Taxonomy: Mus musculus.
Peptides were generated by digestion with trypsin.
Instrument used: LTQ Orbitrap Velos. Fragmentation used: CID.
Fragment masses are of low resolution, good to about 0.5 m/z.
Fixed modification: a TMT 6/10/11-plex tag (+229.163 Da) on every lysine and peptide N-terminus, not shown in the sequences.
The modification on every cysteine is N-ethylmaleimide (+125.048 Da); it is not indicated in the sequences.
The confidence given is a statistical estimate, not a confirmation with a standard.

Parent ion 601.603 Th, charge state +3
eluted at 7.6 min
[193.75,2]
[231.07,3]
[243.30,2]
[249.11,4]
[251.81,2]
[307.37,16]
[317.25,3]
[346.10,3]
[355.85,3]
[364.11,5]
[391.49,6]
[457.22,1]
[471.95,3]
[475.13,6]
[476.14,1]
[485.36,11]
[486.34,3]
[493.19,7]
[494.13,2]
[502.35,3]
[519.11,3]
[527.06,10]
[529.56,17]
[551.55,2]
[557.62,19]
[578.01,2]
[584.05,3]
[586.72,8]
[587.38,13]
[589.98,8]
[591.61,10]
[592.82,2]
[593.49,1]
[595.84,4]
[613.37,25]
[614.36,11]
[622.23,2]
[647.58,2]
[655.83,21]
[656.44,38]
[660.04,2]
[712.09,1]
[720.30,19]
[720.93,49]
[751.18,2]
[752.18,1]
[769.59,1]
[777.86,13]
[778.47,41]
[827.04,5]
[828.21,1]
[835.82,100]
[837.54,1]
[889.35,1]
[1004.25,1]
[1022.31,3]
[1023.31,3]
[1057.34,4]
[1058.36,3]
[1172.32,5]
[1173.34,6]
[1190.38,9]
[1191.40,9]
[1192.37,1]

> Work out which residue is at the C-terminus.
D (aspartate).

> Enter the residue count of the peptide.
Residues: 14.

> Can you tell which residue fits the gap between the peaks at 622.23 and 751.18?
gap=128.95; residue=glutamate (E); residue mass=129.04

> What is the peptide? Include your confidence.
1. SPAQPADREEEDDD 99%

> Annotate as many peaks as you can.
y2-H2O	231.07
y2	249.11
b4^2+	307.37
b1	317.25
y3-H2O	346.10
y3	364.11
y4-H2O	475.13
y4-H2O M+1	476.14
b3	485.36
b3 M+1	486.34
y4	493.19
y4 M+1	494.13
b8^2+	527.06
y10-H2O^2+	586.72
b9^2+	591.61
b4	613.37
b4 M+1	614.36
y5	622.23
b10^2+	655.83
b11^2+	720.30
y6	751.18
y6 M+1	752.18
b12^2+	777.86
b13^2+	835.82
y8	1022.31
y10	1190.38

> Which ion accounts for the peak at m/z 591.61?
m/z 591.61 represents b9^2+, namely the first 9 residues (SPAQPADRE), charge 2+.

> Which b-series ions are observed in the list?
b1, b3, b4, b8, b9, b10, b11, b12 and b13.